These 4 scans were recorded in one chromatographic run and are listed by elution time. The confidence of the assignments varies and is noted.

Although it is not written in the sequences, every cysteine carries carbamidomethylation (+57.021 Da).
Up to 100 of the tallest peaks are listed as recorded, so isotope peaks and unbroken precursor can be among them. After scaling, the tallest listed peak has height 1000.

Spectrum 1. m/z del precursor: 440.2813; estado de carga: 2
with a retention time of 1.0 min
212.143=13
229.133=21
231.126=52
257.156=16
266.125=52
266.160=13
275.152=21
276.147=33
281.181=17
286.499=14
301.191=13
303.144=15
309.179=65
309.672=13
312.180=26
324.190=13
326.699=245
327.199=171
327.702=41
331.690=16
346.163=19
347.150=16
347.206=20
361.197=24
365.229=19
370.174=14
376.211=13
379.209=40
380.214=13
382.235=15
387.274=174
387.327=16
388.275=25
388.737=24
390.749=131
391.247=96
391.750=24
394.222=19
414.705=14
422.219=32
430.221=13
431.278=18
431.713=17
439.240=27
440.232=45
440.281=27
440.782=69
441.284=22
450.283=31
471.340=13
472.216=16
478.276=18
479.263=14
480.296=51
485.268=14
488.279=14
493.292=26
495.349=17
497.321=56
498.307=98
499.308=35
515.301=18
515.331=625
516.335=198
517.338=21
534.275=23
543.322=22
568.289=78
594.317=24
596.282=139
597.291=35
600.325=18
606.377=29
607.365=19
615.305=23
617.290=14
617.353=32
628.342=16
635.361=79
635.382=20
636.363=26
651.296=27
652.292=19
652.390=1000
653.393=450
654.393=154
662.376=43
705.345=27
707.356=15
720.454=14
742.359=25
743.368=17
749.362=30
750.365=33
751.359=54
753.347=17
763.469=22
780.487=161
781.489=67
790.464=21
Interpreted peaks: 652.39 y5, 515.33 y4, 653.39 y5 M+1, 326.70 y5²⁺, 516.34 y4 M+1, 387.27 y3, 327.20 y5²⁺ M+1, 780.49 y6, 654.39 y5 M+2, 390.75 y6²⁺, 498.31 y4-NH3, 635.36 y5-NH3, 781.49 y6 M+1, 497.32 y4-H2O, 266.13 HQ internal, 327.70 y5²⁺ M+2, 379.21 HQL internal, 499.31 y4-NH3 M+1, 606.38 b5, 440.28 parent²⁺, 636.36 y5-NH3 M+1, 493.29 b4, 388.28 y3 M+1, 763.47 y6-NH3, 517.34 y4 M+2, 365.23 b3, 394.22 KHQ internal, 478.28 HQLV internal, 431.28 parent-H2O²⁺, 382.24 y6-NH3²⁺, 266.16 KH internal, 380.21 HQL internal M+1
Proposed sequence: VKHQLVR (0.80); none of these (0.20)

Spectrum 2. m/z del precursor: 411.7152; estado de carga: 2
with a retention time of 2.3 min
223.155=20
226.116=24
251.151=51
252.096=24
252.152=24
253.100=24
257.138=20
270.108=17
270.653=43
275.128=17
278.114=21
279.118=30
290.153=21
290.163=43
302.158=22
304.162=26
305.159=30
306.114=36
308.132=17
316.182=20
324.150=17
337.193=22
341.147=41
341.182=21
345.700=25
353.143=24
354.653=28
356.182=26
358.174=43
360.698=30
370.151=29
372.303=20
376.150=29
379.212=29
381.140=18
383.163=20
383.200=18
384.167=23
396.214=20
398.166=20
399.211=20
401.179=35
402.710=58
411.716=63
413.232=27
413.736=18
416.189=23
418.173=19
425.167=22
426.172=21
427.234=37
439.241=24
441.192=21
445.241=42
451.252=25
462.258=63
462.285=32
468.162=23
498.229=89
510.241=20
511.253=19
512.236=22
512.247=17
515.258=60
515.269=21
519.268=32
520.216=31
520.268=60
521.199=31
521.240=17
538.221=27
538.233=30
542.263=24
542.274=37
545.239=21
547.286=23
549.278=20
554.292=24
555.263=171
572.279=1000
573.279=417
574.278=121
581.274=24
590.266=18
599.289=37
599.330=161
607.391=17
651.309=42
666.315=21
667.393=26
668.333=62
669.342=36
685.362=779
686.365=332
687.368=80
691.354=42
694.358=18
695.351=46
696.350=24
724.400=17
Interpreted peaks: 572.28 y5, 685.36 y6, 573.28 y5 M+1, 686.37 y6 M+1, 574.28 y5 M+2, 498.23 y4-NH3, 687.37 y6 M+2, 411.72 parent²⁺, 668.33 y6-NH3, 515.26 y4, 402.71 parent-H2O²⁺, 251.15 b2, 290.16 b3-H2O, 341.15 PNE internal, 669.34 y6-NH3 M+1, 401.18 y3-NH3, 519.27 b5, 304.16 y2, 223.16 a2, 398.17 GPNE internal
Proposed sequence: HLGPNER (0.20); HIGPNER (0.20); none of these (0.60)

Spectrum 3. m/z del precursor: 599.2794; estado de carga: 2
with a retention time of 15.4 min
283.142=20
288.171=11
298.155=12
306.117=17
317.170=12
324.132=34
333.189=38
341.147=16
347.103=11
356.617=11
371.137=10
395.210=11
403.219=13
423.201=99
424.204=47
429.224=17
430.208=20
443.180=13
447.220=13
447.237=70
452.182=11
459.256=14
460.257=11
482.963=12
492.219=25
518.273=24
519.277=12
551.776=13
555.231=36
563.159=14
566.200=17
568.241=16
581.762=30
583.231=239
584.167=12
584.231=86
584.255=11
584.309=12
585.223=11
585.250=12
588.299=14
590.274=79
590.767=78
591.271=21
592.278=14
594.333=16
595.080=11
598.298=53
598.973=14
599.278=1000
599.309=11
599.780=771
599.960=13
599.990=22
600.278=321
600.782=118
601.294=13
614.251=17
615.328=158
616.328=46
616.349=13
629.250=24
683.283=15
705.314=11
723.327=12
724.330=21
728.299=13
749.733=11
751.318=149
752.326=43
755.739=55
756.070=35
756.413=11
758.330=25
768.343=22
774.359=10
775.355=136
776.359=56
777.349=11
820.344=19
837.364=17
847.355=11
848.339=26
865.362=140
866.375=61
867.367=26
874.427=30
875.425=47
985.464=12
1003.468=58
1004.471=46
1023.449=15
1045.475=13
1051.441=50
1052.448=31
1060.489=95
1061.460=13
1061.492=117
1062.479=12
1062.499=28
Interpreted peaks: none
Proposed sequence: not identified

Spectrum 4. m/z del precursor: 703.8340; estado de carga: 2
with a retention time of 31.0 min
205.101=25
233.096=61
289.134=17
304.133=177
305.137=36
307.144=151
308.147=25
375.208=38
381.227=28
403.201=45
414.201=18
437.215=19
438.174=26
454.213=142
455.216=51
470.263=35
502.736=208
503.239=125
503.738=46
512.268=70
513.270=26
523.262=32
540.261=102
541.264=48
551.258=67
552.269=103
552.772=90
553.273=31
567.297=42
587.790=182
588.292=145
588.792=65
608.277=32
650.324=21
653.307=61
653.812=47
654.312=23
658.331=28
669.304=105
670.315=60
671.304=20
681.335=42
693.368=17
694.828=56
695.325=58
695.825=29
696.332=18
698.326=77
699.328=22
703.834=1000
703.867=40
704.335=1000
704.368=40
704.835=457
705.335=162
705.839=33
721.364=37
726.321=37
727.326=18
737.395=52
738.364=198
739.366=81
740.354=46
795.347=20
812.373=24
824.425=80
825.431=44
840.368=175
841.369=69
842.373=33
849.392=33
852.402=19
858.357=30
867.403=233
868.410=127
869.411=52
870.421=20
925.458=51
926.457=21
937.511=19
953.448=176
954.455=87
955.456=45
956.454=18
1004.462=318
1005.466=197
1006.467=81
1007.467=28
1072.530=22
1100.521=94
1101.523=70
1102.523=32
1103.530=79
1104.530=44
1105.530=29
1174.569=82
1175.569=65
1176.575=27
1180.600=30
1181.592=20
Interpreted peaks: none
Proposed sequence: not identified
Several fragments fit a peptide of similar m/z: ILDQISPSTAPHK, 2+, precursor 703.89. Ions: 381.23 y3, 470.26 b4, 737.40 y7, 824.43 y8, 937.51 y9, 1180.60 y11

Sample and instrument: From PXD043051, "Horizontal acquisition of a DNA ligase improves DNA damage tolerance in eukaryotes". Taxon: Adineta vaga. Digestion enzyme: trypsin. Measurements were performed with timsTOF Pro as the instrument.